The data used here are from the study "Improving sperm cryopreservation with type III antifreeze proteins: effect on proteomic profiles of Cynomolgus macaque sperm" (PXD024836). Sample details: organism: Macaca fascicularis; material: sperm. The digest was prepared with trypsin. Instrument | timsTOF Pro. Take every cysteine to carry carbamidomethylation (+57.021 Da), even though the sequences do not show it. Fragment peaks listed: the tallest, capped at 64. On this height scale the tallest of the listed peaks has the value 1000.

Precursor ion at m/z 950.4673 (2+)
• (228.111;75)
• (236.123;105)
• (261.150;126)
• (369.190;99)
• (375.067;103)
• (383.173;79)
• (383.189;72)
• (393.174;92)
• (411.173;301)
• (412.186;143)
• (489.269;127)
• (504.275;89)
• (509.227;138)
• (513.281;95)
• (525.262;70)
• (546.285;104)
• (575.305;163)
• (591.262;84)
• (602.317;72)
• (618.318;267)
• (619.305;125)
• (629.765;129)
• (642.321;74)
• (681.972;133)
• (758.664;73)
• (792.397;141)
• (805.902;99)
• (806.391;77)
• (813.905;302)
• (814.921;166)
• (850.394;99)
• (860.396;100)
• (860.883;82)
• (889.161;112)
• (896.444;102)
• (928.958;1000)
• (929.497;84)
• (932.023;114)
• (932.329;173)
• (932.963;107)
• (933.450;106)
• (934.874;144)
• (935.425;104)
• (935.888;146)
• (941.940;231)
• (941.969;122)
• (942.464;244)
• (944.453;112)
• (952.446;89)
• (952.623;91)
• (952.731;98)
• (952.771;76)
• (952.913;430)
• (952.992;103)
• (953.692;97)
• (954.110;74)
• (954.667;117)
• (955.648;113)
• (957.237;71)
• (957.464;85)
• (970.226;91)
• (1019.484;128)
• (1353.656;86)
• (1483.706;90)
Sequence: CLHPLANETFVAK[+43.0058]DNK
Certainty: 0.40
Annotation:
261.150	y2
383.189	a3
393.174	b3-H2O
411.173	b3
618.318	y5
806.391	b7
813.905	y14++
935.425	b8
941.969	parent-NH3++
942.464	parent-NH3++ 13C
1353.656	b12